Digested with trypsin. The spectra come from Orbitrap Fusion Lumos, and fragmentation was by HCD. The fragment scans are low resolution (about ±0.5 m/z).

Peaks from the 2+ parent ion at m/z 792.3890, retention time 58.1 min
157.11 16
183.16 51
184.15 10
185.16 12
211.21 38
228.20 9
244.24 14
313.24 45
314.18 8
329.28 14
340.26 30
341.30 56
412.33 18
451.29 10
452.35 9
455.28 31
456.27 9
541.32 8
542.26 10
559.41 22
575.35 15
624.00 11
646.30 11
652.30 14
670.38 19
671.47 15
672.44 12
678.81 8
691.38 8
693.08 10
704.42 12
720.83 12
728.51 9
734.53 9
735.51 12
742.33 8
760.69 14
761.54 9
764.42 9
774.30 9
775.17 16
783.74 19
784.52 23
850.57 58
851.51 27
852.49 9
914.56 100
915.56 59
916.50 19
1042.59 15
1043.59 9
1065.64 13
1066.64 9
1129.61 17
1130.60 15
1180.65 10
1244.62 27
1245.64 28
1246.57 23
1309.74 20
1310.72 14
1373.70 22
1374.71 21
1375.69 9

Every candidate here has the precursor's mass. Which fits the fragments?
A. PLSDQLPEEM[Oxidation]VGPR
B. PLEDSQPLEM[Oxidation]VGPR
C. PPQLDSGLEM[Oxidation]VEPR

(B)

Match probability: 0.95
Ion assignments: 157.11 -> y1-H2O, 183.16 -> a2, 211.21 -> b2, 329.28 -> y3, 340.26 -> b3, 455.28 -> b4, 456.27 -> b4 isotope, 542.26 -> b5, 575.35 -> y5, 652.30 -> b6-H2O, 670.38 -> b6, 704.42 -> y6, 783.74 -> p-H2O²⁺, 914.56 -> y8, 915.56 -> y8 isotope, 1042.59 -> y9, 1043.59 -> y9 isotope, 1129.61 -> y10, 1130.60 -> y10 isotope, 1244.62 -> y11, 1373.70 -> y12, 1374.71 -> y12 isotope